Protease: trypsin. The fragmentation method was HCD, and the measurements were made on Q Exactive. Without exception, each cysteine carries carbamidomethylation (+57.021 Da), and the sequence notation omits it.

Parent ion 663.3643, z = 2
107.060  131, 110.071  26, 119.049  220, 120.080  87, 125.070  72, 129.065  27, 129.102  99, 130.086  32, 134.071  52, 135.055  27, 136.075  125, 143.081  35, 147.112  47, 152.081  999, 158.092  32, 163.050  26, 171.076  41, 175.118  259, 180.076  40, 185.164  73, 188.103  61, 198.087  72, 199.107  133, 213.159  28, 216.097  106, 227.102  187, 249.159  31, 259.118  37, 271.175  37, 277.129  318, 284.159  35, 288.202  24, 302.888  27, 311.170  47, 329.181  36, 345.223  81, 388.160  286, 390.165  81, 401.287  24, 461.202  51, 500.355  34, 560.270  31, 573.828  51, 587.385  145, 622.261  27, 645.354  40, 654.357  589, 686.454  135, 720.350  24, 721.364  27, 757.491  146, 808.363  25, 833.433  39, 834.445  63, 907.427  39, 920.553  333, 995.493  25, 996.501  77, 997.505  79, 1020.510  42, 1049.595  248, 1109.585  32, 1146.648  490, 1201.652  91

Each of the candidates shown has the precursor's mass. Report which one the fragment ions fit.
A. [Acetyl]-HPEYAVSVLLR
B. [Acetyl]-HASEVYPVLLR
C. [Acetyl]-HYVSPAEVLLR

Answer: A
Tally of matched b and y ions: 13 for A, 7 for B and 7 for C.

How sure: strong, 90%
Assigned peaks: 110.07: imm(H) | 136.08: imm(Y) | 152.08: a1 | 158.09: y1-17 | 175.12: y1 | 180.08: b1 | 185.16: VL-28 internal | 199.11: PE-28 internal | 213.16: VL internal | 227.10: PE internal | 259.12: b2-18 | 271.18: y2-17 | 277.13: b2 | 288.20: y2 | 388.16: b3-18 | 390.17: PEY internal | 401.29: y3 | 461.20: PEYA internal | 500.36: y4 | 560.27: PEYAV internal | 573.83: y10(2+) | 587.39: y5 | 622.26: b5-18 | 654.36: precursor-18(2+) | 686.45: y6 | 757.49: y7 | 808.36: b7-18 | 907.43: b8-18 | 920.55: y8 | 1020.51: b9-18 | 1049.60: y9 | 1146.65: y10